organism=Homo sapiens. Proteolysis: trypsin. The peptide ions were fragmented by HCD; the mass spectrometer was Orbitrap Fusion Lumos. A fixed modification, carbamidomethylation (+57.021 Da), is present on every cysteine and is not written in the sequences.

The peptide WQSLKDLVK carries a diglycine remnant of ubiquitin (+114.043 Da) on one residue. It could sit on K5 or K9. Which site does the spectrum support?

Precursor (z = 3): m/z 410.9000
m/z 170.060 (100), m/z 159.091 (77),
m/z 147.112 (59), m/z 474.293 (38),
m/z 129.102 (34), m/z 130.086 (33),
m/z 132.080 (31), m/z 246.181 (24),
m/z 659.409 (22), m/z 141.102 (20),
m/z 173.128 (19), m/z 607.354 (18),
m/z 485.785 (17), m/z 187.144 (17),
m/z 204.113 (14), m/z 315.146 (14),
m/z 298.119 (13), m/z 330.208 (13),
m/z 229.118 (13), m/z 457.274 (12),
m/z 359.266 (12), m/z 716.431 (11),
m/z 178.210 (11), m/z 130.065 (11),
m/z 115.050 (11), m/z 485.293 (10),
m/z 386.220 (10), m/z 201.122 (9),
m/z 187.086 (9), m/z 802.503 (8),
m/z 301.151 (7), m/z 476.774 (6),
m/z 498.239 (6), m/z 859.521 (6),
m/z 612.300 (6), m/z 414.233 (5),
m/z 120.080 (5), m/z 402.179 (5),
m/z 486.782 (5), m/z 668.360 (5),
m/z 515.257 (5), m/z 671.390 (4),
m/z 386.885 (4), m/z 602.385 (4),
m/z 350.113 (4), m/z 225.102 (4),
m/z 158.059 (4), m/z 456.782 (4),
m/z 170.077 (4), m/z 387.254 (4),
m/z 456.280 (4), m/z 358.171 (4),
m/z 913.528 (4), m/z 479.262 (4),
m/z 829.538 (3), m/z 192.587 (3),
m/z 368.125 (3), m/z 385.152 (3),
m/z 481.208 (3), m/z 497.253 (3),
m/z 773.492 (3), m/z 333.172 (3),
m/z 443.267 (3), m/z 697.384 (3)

Position of the modification: K5. Written out: WQSLK[GG]DLVK. Modification at K5 explains y1 at 147.112, y2 at 246.181 and y4 at 474.293; modification at K9 does not.

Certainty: secure, 99%
Fragment ions: {"129.102": "y1-H2O", "130.086": "y1-NH3", "147.112": "y1", "159.091": "immonium W", "246.181": "y2", "298.119": "b2-NH3", "315.146": "b2", "359.266": "y3", "385.152": "b3-NH3", "402.179": "b3", "456.280": "y4-H2O", "474.293": "y4", "497.253": "b4-H2O", "498.239": "b4-NH3", "515.257": "b4", "716.431": "y5"}